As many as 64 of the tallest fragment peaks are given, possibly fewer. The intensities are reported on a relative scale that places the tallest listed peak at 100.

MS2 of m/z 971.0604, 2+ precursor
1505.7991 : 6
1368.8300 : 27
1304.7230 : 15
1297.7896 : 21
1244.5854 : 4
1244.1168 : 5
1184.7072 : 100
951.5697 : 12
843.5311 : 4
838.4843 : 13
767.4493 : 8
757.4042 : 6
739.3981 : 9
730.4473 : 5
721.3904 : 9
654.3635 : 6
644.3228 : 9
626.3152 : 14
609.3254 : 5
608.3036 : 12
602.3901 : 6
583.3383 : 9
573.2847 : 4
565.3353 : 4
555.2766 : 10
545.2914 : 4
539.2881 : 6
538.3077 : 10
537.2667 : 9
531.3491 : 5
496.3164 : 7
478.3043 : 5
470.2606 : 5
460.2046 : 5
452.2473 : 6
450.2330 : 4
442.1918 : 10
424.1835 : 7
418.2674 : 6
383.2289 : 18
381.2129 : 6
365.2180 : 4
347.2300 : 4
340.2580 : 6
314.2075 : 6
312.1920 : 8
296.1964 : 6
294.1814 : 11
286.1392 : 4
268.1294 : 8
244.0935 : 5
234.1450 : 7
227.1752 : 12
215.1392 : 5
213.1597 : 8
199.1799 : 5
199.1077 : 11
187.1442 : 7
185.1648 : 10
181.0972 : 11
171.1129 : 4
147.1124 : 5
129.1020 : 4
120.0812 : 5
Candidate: SSSPTIALPMLLQALALSK (0.99)
PTMs: none; Molecular formula: C87H153N21O26S; Theoretical neutral mass: 1940.1016 Da; Error: +2.4 ppm; Matched intensity: 65%; Protein's organism: Homo sapiens; Observed mass: 1940.106 Da; Order taken from the database: S1-T5, P9-L11
Labelled peaks: y_1 147.1124; y_2 234.1450; y_3 347.2300; y_4 418.2674; y_5 531.3491; y_6 602.3901; y_7 730.4473; y_8 843.5311; y_11 1184.7072; y_12 1297.7896; y_13 1368.8300; b_5 460.2046; b_6 573.2847; b_7 644.3228; b_8 757.4042; y_1-H2O 129.1020; b_3-H2O 244.0935; b_5-H2O 442.1918; b_6-H2O 555.2766; b_7-H2O 626.3152; b_8-H2O 739.3981; a_6 545.2914; internal PT-CO 171.1129; internal PT-H2O 181.0972; internal TI-CO 187.1442; internal PT 199.1077; internal LL-CO 199.1799; internal TI 215.1392; internal LL 227.1752; internal SPT-H2O 268.1294; internal SPT 286.1392; internal PTI-H2O 294.1814; internal PTI 312.1920; internal PTIA 383.2289; internal PTIAL 496.3164; internal PMLLQA 654.3635

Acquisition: This one is from Homo sapiens. The sample: material: cell line; strain: DOV13. Enzyme: trypsin. The technique used to fragment the peptides was HCD.